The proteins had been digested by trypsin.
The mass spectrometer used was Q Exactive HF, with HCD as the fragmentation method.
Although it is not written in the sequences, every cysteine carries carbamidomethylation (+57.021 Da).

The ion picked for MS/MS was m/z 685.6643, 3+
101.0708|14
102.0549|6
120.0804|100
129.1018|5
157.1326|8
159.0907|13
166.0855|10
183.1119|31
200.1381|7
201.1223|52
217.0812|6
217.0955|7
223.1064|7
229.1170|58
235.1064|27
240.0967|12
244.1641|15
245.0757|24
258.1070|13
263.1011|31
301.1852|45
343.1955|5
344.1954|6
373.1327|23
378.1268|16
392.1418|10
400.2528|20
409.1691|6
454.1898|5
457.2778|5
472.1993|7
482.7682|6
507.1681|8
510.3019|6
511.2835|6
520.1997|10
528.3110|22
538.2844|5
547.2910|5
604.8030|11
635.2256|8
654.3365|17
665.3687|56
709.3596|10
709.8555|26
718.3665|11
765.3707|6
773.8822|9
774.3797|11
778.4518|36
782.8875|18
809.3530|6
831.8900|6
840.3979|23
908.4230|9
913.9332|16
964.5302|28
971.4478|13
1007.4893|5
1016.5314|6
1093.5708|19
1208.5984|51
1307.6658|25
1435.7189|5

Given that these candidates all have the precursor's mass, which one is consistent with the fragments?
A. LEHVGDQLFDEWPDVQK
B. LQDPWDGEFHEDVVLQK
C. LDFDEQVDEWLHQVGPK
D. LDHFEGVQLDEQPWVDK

Candidate C, LDFDEQVDEWLHQVGPK. Ion types: b and y; matched: 1 for A, 2 for B, 21 for C and 4 for D.

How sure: 99%
Ion assignments: Imm-Q (101.07), Imm-E (102.05), Imm-F (120.08), y1-18 (129.10), Imm-W (159.09), a2 (201.12), int DE-28 (217.08), b2 (229.12), int DF-28 (235.11), int EQ-18 (240.10), y2 (244.16), int DE (245.08), int EQ (258.11), int DF (263.10), y3 (301.19), int DEQ (373.13), int DFD (378.13), int FDE (392.14), y4 (400.25), int DEQV (472.20), y8(2+) (482.77), int DFDE (507.17), y5-17 (511.28), int FDEQ (520.20), y5 (528.31), y9-18(2+) (538.28), y9(2+) (547.29), y10(2+) (604.80), y11(2+) (654.34), y6 (665.37), y12-18(2+) (709.36), y12-17(2+) (709.86), y12(2+) (718.37), y13-18(2+) (773.88), y13-17(2+) (774.38), y7 (778.45), y13(2+) (782.89), y14-17(2+) (831.89), y14(2+) (840.40), y15(2+) (913.93), y8 (964.53), y16(2+) (971.45), y9 (1093.57), y10 (1208.60), y11 (1307.67), y12 (1435.72)